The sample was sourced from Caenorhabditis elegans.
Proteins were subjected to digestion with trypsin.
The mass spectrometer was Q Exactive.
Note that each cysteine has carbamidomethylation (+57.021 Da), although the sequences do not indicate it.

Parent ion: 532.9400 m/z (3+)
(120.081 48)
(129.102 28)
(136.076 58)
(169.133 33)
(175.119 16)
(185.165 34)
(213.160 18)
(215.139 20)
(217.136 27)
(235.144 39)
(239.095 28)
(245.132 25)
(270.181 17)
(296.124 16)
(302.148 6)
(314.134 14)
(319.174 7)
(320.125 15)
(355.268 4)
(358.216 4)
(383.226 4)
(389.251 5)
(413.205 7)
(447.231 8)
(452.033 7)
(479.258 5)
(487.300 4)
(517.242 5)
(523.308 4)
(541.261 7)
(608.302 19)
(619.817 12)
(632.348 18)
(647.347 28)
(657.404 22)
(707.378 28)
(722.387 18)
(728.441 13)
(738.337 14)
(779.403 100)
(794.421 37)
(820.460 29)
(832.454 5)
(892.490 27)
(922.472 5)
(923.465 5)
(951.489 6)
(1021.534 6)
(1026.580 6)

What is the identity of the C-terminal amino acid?
Arginine, written R.

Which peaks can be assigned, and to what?
120.081  Imm-F
136.076  Imm-Y
175.119  y1
235.144  a2
245.132  b2-H2O
296.124  int. PSE-H2O
302.148  y3-NH3
314.134  int. PSE
319.174  y3
413.205  int. PSEV
447.231  b4
517.242  y5-NH3
541.261  int. PSEVQ
647.347  y6
794.421  y7
922.472  y8
1021.534  y9

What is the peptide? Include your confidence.
VYPSEVQFISQSGR (near certain)

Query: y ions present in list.
y1, y3, y6, y7, y8 and y9.

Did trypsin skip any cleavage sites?
There are none.